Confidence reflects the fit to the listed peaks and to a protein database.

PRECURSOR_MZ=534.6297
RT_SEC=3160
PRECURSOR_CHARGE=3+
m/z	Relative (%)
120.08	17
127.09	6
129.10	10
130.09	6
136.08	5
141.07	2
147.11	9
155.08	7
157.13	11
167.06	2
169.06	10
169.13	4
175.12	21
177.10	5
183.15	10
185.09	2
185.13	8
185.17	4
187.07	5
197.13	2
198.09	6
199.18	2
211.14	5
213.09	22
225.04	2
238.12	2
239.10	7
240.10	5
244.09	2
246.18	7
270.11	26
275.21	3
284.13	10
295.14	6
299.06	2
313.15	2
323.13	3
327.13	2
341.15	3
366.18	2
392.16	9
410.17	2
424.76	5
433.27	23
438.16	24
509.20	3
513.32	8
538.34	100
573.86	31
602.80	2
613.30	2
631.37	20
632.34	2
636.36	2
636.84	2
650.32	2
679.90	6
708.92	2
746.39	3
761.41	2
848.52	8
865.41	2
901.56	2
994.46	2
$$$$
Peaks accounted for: 175.12 -> y1 +R | 513.32 -> y5 | 433.27 -> y8^2 +PVR | 538.34 -> y10^2 +PL | 573.86 -> y11^2 +A | 631.37 -> y12^2 +D | 679.90 -> y13^2 +P | 187.07 -> b2 +EG | 244.09 -> b3 +G | 341.15 -> b4 +P | 848.52 -> y8-NH3 | 424.76 -> y8-NH3^2 | 169.06 -> b2-H2O | 323.13 -> b4-H2O | 438.16 -> b5-H2O | 509.20 -> b6-H2O | 313.15 -> a4 | 127.09 -> int GP-CO | 155.08 -> int GP | 157.13 -> int AL-CO | 169.13 -> int PV-CO | 183.15 -> int PL-CO | 185.09 -> int PD-CO | 185.13 -> int AL | 197.13 -> int PV | 211.14 -> int PL | 213.09 -> int PD | 270.11 -> int GPD | 284.13 -> int PDA | 327.13 -> int GGPD
Matches:
#1 EGGPDAPLPVRPGALR - 0.99
PTMs: none
Precursor mass error: -0.8 ppm
Intensity explained: 74%
Cleavages seen: 8 of 15
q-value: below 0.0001
Protein match: Smr protein/MutS2 (Pden_2787, A1B5S7)
Residues: 149-164
Measured neutral mass: 1600.867 Da

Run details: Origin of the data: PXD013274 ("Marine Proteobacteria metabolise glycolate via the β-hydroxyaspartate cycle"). Sample organism: Paracoccus denitrificans PD1222. Recorded for this sample: strain: PD1222; material: cells; time: mid-exponential phase; extract: SDS lysate, tryptic peptides (SP3). enzyme=trypsin. Instrument for these spectra: Q Exactive.